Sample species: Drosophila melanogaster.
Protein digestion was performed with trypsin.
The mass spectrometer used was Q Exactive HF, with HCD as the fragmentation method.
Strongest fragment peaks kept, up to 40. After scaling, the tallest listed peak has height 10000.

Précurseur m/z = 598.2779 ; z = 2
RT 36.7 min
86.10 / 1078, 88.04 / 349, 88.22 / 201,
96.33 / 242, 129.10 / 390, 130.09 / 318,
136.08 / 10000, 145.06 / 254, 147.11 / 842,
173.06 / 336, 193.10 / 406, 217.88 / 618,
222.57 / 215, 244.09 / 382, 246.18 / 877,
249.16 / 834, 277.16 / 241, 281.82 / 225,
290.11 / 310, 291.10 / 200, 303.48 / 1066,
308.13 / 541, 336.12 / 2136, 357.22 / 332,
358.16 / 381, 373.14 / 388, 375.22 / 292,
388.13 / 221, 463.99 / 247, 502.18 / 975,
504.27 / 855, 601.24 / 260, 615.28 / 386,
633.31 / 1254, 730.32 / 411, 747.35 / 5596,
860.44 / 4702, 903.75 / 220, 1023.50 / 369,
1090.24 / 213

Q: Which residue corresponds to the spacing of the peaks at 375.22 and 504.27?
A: A difference of 129.05 is observed; it matches glutamate (E), residue mass 129.04.

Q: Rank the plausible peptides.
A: DGYLNEEEVK (prob. 99%)

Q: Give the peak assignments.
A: {"136.08": "immonium Y", "747.35": "y6", "860.44": "y7", "336.12": "b3", "633.31": "y5", "86.10": "immonium L/I", "502.18": "int(NEEE)", "246.18": "y2", "504.27": "y4", "147.11": "y1", "249.16": "int(YL-28)", "308.13": "a3", "730.32": "y6-17", "129.10": "y1-18", "373.14": "int(NEE)", "244.09": "int(NE)", "358.16": "int(EEV)", "1023.50": "y8", "88.04": "a1", "173.06": "b2", "357.22": "y3-18", "130.09": "y1-17", "375.22": "y3", "145.06": "a2", "277.16": "int(YL)", "388.13": "int(EEE)"}

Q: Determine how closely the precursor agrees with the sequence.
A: Expected m/z 598.2775; deviation +0.7 ppm.

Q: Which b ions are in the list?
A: b2 and b3.

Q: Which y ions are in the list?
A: y1, y2, y3, y4, y5, y6, y7 and y8.